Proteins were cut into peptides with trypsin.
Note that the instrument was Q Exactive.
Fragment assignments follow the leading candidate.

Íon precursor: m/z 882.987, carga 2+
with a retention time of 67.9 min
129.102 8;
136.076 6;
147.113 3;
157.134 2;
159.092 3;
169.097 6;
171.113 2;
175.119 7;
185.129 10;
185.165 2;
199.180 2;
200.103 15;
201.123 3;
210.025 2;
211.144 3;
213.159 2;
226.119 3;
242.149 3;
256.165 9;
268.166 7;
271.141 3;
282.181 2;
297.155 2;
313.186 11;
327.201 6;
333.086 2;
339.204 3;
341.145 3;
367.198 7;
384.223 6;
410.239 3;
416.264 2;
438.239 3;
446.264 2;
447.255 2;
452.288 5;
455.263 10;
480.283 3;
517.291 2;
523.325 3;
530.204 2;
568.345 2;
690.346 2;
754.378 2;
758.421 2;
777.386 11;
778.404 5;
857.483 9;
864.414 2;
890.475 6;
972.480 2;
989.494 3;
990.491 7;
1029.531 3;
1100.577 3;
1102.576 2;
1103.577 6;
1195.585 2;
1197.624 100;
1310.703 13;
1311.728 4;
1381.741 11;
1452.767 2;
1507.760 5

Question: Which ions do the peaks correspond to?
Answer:
- 175.12: y1
- 416.26: y3
- 758.42: y7
- 857.48: y8
- 1029.53: y10
- 1100.58: y11
- 1197.62: y12
- 1310.70: y13
- 1381.74: y14
- 1452.77: y15
- 200.10: b2
- 313.19: b3
- 384.22: b4
- 455.26: b5
- 568.35: b6
- 367.20: b4-NH3
- 438.24: b5-NH3
- 890.48: b10-H2O
- 157.13: internal-LA-CO
- 169.10: internal-PA
- 171.11: internal-VA
- 185.13: internal-LA
- 211.14: internal-LP
- 226.12: internal-PAG
- 242.15: internal-QL
- 256.17: internal-LAA
- 282.18: internal-ALP
- 339.20: internal-LPAG
- 341.15: internal-PAGD

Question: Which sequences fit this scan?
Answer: AQLAALPAGDVAAAELQR 0.99

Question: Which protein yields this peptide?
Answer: Ubiquitin carboxyl-terminal hydrolase (PANT1444_LOCUS3890, A0A7S0E4U7), residues 227 to 244.

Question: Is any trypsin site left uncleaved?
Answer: It has none.

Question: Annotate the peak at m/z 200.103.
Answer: m/z 200.103: b2, the first 2 residues (AQ), charge 1+.